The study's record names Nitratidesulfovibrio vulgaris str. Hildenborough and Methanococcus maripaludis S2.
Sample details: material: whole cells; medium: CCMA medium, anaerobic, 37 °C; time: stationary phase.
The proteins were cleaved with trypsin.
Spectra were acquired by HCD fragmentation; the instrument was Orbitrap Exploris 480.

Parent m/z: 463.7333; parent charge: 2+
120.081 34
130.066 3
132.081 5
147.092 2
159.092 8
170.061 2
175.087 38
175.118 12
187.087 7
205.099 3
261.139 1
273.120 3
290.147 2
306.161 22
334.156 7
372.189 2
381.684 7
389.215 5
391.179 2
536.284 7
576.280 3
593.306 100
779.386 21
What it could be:
1. FWGFVDR: near certain
Error: +8.0 ppm; Matched intensity: 80%; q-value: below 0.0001; Observed mass: 925.452 Da; Order taken from the database: none
Explained peaks: 593.306 y5, 120.081 imm. F, 306.161 a2, 779.386 y6, 175.118 y1, 159.092 imm. W, 334.156 b2, 536.284 y4, 381.684 y6-NH3++, 389.215 y3, 205.099 int(GF), 273.120 y2-NH3, 576.280 y5-NH3, 372.189 y3-NH3, 391.179 b3, 290.147 y2